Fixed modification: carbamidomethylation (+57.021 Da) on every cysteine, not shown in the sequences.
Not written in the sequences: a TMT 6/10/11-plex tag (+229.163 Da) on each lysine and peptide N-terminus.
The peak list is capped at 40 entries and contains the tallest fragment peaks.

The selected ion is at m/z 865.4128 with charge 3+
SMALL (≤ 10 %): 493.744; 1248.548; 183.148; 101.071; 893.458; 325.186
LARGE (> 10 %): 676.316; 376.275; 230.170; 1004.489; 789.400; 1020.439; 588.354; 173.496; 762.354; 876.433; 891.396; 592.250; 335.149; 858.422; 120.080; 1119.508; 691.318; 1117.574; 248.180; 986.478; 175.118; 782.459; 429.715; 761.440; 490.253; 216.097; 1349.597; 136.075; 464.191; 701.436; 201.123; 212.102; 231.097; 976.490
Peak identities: {"175.118": "y1", "335.149": "y2", "464.191": "y3", "592.250": "y4", "691.318": "y5", "762.354": "y6", "891.396": "y7", "1020.439": "y8", "1119.508": "y9", "1248.548": "y10", "1349.597": "y11", "490.253": "b2", "676.316": "b4", "789.400": "b5", "876.433": "b6", "1004.489": "b7", "1117.574": "b8", "858.422": "b6-H2O", "986.478": "b7-H2O", "976.490": "a7", "201.123": "LS internal", "216.097": "SQ internal", "231.097": "TE internal", "101.071": "Imm-Q", "230.170": "whole tag"}
Peptide call: MEADLSQLQTEVEEAVQECR
Confidence: 0.99
Modifications: only the fixed ones
Chemical formula: C103[13C]4H177N28[15N]O41S2
Error: -1.4 ppm
Intensity explained: 70%
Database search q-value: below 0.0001
Neutral mass: 2593.217 Da

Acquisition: The sample under study is from Sus scrofa domesticus. Recorded for this sample: strain: Large White; material: myocardial tissue. The peptides come from proteins digested with trypsin. Fragmentation: HCD; instrument: Orbitrap Fusion.